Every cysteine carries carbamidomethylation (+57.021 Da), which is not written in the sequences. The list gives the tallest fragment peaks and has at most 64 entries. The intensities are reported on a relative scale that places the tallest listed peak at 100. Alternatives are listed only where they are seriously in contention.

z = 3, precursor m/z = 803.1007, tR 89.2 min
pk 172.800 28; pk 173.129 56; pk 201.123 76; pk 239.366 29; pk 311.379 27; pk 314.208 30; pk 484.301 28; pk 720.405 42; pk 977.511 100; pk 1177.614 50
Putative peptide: TVLFVGDGSLQLTVQELSTMIR (weak, 60%)
Fragment ions: 720.405 = y6, 977.511 = y8, 1177.614 = y10, 201.123 = b2, 314.208 = b3, 173.129 = a2

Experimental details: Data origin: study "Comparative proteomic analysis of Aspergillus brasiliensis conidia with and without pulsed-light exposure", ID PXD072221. The biological source of the sample is Aspergillus brasiliensis CBS 101740. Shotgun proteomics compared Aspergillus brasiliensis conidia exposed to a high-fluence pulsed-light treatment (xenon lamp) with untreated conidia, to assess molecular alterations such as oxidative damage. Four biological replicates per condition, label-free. Conditions of this sample: strain: CBS 101740; material: conidia; treatment: pulsed light; dose: 1.24 J/cm2. Peptides were generated by digestion with trypsin. Instrument for these spectra: Q Exactive HF.